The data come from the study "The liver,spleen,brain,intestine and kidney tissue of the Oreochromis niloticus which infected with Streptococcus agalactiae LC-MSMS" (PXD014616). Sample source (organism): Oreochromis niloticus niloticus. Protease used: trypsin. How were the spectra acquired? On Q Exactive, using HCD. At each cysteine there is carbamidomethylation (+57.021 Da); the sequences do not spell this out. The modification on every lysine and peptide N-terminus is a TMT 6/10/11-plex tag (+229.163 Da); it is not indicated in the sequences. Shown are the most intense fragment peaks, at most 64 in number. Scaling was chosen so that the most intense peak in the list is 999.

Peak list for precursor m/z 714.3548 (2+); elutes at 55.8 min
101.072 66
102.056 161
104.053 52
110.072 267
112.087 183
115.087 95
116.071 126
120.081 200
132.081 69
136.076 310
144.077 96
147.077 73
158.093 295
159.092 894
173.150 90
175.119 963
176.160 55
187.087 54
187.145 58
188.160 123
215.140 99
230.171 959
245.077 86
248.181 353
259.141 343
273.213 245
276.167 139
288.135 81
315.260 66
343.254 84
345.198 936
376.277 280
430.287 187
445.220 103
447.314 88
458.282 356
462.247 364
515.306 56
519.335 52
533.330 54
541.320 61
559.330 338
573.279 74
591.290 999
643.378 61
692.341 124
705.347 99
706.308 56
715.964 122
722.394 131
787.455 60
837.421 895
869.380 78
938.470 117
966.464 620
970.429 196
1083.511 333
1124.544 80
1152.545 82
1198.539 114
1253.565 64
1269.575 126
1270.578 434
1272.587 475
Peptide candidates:
1. DITYDEWTR [0.99]
Mods: only the fixed ones; Precursor error: +1.3 ppm; Explained intensity: 71%; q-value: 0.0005; Stretches of unproven order: none
Fragment matches:
101.072 66 ?
102.056 161 imm E
104.053 52 ?
110.072 267 ?
112.087 183 imm R-NH3
115.087 95 ?
116.071 126 ?
120.081 200 ?
132.081 69 ?
136.076 310 imm Y
144.077 96 ?
147.077 73 ?
158.093 295 y1-NH3
159.092 894 imm W
173.150 90 ?
175.119 963 y1
176.160 55 ?
187.087 54 ?
187.145 58 int(IT-CO)
188.160 123 ?
215.140 99 int(IT)
230.171 959 tag ion
245.077 86 int(DE)
248.181 353 ?
259.141 343 y2-NH3
273.213 245 ?
276.167 139 y2
288.135 81 int(WT)
315.260 66 ?
343.254 84 ?
345.198 936 b1
376.277 280 ?
430.287 187 a2
445.220 103 y3-NH3
447.314 88 ?
458.282 356 b2
462.247 364 y3
515.306 56 ?
519.335 52 ?
533.330 54 ?
541.320 61 b3-H2O
559.330 338 b3
573.279 74 y4-H2O
591.290 999 y4
643.378 61 ?
692.341 124 ?
705.347 99 parent-H2O²⁺
706.308 56 ?
715.964 122 ?
722.394 131 b4
787.455 60 ?
837.421 895 b5
869.380 78 y6
938.470 117 a6
966.464 620 b6
970.429 196 y7
1083.511 333 y8
1124.544 80 a7
1152.545 82 b7
1198.539 114 ?
1253.565 64 ?
1269.575 126 ?
1270.578 434 ?
1272.587 475 ?